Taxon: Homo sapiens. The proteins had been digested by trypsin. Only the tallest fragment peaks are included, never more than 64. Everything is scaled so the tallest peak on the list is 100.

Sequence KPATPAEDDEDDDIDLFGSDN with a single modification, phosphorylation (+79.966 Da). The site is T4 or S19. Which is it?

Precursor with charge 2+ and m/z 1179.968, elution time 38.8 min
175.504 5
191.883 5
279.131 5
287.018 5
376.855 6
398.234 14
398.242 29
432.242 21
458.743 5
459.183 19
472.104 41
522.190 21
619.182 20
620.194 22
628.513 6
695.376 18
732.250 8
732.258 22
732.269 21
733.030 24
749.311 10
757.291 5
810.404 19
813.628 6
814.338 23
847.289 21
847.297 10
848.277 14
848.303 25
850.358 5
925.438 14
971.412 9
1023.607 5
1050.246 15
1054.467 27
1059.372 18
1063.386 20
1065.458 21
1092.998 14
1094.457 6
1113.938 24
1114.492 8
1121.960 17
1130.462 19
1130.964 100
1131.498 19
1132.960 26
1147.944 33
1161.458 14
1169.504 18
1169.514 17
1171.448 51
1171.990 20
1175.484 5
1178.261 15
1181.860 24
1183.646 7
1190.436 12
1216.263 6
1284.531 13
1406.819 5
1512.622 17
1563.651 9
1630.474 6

Modification at S19 explains b4 at 398.242, y4 at 472.104 and b10 at 1054.467; modification at T4 does not. The modification is located at S19, i.e. KPATPAEDDEDDDIDLFGS[+79.9663]DN.

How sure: 0.99
Fragment ions:
mz,ion
472.104,y4
619.182,y5
732.258,y6
847.289,y7
1190.436,y10
398.242,b4
695.376,b7
810.404,b8
925.438,b9
1054.467,b10
1169.504,b11
1284.531,b12
1512.622,b14
814.338,b15^2
1113.938,b20^2
749.311,y7-H3PO4
1130.964,precursor-H3PO4^2
1171.448,precursor-NH3^2